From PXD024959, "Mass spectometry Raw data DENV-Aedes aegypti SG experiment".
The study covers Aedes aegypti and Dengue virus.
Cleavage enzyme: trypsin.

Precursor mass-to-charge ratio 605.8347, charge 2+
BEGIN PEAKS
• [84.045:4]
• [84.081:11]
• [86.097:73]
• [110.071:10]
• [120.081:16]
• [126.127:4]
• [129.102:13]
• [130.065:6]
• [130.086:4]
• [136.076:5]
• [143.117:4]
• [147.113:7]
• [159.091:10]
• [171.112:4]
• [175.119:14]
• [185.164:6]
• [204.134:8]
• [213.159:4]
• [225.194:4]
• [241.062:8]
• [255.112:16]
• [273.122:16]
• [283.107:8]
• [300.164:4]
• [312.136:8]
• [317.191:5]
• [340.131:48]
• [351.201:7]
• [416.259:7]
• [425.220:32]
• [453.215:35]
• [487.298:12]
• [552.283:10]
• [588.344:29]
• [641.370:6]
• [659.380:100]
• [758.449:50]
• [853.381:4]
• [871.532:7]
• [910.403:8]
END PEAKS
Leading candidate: C(+39.99)PVLVATAVAAR
How sure: leaning
Also possible: none in contention
Annotation:
* 86.097 = imm(L/I)
* 143.117 = internal VA-CO
* 171.112 = internal VA
* 175.119 = y1
* 185.164 = internal VL-CO
* 213.159 = internal VL
* 241.062 = b2
* 300.164 = y3-NH3
* 312.136 = a3
* 317.191 = y3
* 340.131 = b3
* 416.259 = y4
* 425.220 = a4
* 453.215 = b4
* 487.298 = y5
* 552.283 = b5
* 588.344 = y6
* 641.370 = y7-H2O
* 659.380 = y7
* 758.449 = y8
* 871.532 = y9